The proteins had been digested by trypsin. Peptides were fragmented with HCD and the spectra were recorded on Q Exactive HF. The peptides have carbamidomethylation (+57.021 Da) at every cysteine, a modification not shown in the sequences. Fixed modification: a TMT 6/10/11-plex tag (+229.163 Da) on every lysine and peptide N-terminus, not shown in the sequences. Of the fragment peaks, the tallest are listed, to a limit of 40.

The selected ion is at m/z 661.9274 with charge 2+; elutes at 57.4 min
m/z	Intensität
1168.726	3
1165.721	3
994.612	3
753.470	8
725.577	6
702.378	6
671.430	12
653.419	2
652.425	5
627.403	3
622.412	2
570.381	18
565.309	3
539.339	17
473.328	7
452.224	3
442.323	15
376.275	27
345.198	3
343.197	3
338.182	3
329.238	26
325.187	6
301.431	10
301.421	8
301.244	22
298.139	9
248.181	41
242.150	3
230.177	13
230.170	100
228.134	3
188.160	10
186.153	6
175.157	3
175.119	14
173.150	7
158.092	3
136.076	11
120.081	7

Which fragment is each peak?
Y immonium 136.08 | whole tag 230.17 | a(1) 301.24 | LQT-H2O internal 325.19 | b(1) 329.24 | LQT internal 343.20 | y(1) 376.28 | b(2) 442.32 | y(2) 539.34 | b(3) 570.38 | y(3) 652.43 | prec-NH3^2 653.42 | b(4) 671.43 | y(4) 753.47 | y(6) 994.61

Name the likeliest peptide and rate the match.
VLQTIYK [high]

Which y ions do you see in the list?
y1, y2, y3, y4 and y6.

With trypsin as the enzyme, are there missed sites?
Zero.

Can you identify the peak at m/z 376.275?
The ion at m/z 376.275 is y(1), corresponding to the last residue (K), charge 1+.

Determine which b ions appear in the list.
b1, b2, b3 and b4.